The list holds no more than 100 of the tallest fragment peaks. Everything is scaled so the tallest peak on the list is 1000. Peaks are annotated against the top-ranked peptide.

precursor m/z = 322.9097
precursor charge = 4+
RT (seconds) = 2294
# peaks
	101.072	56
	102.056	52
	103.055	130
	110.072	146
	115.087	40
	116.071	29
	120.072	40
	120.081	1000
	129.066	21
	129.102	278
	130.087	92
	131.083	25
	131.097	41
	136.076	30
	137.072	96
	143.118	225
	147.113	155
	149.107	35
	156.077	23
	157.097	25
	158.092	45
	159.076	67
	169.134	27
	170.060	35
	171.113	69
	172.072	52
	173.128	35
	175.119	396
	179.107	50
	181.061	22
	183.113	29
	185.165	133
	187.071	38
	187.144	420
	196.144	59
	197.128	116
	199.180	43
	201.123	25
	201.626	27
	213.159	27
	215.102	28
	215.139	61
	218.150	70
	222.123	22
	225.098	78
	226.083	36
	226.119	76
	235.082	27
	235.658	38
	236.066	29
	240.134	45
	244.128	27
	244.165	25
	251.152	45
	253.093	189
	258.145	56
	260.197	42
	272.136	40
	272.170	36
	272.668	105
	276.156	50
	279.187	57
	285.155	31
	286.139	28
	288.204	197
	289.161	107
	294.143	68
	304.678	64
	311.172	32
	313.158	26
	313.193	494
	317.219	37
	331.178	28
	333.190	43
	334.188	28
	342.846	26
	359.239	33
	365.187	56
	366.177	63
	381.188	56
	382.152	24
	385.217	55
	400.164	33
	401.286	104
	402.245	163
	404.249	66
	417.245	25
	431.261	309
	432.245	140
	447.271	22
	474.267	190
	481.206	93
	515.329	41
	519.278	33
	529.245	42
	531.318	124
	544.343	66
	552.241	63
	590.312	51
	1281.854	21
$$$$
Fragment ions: Imm-F 120.081, y(1)-H2O 129.102, y(1) 147.113, Imm-H 110.072, internal-DHID 481.206, y(1)-NH3 130.087, y(3) 404.249, internal-DHI 366.177, y(10)(3+) 381.188, y(2)-H2O 258.145, Imm-E 102.056, y(5) 590.312, y(2) 276.156, b(3) 400.164, y(4) 519.278, y(6)(2+) 331.178, y(9)(3+) 342.846, b(3)-H2O 382.152
Assignment: FDHIDAADKEK
Confidence: 99%
Modified residues: none
Calculated mass: 1287.6095 Da
Mass error: +0.1 ppm
Matched intensity: 27%
Cleavages seen: 9 of 10
Neutral mass: 1287.610 Da

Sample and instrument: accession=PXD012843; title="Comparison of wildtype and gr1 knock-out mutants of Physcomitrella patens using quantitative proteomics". Origin (species): Physcomitrium patens. Peptides were generated by digestion with trypsin. The mass spectrometer used was Q Exactive, with HCD as the fragmentation method.